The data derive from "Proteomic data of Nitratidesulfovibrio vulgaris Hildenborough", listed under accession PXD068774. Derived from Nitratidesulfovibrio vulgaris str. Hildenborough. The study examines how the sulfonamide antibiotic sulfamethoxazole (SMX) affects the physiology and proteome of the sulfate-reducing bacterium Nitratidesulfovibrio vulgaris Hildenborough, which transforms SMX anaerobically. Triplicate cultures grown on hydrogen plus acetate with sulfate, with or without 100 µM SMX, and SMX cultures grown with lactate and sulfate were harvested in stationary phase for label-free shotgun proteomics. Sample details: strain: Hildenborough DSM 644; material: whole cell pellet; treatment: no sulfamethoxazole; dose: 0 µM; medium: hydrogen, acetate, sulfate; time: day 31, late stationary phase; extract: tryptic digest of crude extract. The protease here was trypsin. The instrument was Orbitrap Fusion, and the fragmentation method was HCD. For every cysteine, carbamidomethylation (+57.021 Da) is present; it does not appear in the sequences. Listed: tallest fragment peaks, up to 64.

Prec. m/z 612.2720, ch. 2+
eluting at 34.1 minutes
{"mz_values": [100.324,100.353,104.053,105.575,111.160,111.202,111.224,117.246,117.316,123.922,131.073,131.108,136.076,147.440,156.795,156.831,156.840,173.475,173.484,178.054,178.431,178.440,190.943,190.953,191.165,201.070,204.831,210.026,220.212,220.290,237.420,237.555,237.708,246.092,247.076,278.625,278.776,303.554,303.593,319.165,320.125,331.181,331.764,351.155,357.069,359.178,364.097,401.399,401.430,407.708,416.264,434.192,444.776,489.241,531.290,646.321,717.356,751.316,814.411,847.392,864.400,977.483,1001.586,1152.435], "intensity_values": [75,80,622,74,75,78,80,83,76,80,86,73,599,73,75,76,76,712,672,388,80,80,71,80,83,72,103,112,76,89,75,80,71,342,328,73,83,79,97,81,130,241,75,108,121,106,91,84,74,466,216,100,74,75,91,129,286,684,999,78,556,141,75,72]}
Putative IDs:
  MDYPADDAIGR, secure
Modified residues: none; Molecular formula: C51H78N14O19S; Error: +0.5 ppm; From protein: Methyl-accepting chemotaxis protein (DVU_2738, Q727W6); Protein positions: 357-367; Species: Nitratidesulfovibrio vulgaris; Precursor neutral mass: 1222.529 Da; Stretches of unproven order: M1-D2, A8-R11
Labelled peaks: 104.053 [immonium M], 136.076 [immonium Y], 247.076 [b2], 359.178 [y7²⁺], 407.708 [y8²⁺], 416.264 [y4], 489.241 [y9²⁺], 531.290 [y5], 646.321 [y6], 717.356 [y7], 814.411 [y8], 977.483 [y9]